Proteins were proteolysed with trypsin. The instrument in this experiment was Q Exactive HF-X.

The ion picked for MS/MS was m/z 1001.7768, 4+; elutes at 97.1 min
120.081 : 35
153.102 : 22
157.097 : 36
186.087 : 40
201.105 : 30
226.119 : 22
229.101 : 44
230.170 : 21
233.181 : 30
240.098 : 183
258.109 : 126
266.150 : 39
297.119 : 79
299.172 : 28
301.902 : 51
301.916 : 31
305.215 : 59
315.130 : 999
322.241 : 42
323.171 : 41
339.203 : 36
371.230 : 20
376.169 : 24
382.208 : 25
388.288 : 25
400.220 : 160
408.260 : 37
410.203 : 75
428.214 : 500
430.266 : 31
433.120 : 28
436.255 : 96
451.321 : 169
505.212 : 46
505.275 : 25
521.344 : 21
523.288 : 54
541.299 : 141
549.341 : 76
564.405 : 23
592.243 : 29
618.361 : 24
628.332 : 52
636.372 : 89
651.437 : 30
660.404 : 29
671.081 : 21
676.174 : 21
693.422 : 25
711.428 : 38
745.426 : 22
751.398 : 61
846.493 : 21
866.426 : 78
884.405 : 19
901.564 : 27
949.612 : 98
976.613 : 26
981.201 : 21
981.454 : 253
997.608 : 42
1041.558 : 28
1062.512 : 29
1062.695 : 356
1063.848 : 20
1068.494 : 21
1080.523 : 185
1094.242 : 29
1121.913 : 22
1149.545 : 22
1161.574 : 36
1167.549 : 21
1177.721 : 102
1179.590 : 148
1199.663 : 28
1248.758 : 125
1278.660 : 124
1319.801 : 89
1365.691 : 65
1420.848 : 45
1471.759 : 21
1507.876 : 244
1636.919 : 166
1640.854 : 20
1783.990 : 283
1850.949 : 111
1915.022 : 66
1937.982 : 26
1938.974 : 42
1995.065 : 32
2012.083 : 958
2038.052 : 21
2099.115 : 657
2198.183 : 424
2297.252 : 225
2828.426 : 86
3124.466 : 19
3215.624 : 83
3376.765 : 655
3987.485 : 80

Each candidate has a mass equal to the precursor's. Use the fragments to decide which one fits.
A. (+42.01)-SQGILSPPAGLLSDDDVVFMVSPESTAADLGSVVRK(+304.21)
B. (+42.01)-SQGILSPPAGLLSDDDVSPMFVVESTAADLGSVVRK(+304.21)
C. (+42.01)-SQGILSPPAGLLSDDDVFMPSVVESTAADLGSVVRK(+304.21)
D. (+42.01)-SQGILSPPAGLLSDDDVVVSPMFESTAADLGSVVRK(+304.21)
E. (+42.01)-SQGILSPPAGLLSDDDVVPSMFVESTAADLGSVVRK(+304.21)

Option D, (+42.01)-SQGILSPPAGLLSDDDVVVSPMFESTAADLGSVVRK(+304.21). b and y ion matches: 19 for A, 18 for B, 18 for C, 23 for D and 19 for E.

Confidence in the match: 0.99
Peaks accounted for: y1+ 451.321; y6+ 949.612; y7+ 1062.695; y8+ 1177.721; y9+ 1248.758; y10+ 1319.801; y10++ 660.404; y11+ 1420.848; y12+ 1507.876; y13+ 1636.919; y14+ 1783.990; y15+ 1915.022; y16+ 2012.083; y17+ 2099.115; y18+ 2198.183; y19+ 2297.252; y24+ 2828.426; y30+ 3376.765; b2+ 258.109; b3+ 315.130; b4+ 428.214; b5+ 541.299; b6+ 628.332; y16-NH3+ 1995.065; b2-H2O+ 240.098; b3-H2O+ 297.119; b4-H2O+ 410.203; b5-H2O+ 523.288; a4+ 400.220; internal QG 186.087; internal PM-CO 201.105; internal PAG 226.119; internal PM 229.101; internal PPA 266.150; internal QGI 299.172; internal PPAG 323.171; internal PAGL 339.203; internal GILS 371.230; internal PMF 376.169; internal SDDD 433.120; internal PPAGL 436.255; internal PMFE 505.212; internal PPAGLL 549.341; internal PMFES 592.243; immonium F 120.081; cleaved tag 305.215